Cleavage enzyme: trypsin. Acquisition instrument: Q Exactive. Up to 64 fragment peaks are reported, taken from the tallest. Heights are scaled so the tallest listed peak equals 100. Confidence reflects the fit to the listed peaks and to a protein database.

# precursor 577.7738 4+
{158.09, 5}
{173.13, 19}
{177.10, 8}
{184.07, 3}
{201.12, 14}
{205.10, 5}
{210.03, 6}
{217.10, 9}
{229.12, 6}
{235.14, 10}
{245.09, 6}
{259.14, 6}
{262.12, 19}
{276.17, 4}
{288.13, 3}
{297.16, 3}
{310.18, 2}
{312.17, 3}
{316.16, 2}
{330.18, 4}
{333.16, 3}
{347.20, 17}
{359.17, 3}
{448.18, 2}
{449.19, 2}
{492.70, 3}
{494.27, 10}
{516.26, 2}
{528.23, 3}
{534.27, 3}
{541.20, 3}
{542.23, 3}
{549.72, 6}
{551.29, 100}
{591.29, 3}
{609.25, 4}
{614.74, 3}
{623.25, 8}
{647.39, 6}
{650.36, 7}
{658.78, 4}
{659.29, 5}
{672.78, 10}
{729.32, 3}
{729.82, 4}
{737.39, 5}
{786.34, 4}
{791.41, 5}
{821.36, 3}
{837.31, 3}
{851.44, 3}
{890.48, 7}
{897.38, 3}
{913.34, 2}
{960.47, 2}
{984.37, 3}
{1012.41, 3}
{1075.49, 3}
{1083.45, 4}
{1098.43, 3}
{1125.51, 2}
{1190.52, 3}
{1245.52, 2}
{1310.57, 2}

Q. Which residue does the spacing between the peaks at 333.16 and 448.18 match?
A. The peaks are 115.02 apart, matching aspartate (D) with residue mass 115.03.

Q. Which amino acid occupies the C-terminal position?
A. R, that is, arginine.

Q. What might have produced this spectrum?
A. FNADSDSSHHFVLNSVGFATR
Posterior probability: 99%

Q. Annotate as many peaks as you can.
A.
158.09 → y1-NH3
177.10 → int. GF-CO
205.10 → int. GF
245.09 → b2-NH3
259.14 → y2-NH3
262.12 → b2
276.17 → y2
330.18 → y3-NH3
333.16 → b3
347.20 → y3
448.18 → b4
449.19 → int. SSHH
494.27 → y4
534.27 → y5-NH3
541.20 → b10-NH3²⁺
549.72 → b10²⁺
551.29 → y5
614.74 → b11-NH3²⁺
623.25 → b11²⁺
650.36 → y6
672.78 → b12²⁺
729.32 → b13²⁺
729.82 → b13²⁺ iso1
737.39 → y7
786.34 → b14²⁺
851.44 → y8
1098.43 → b10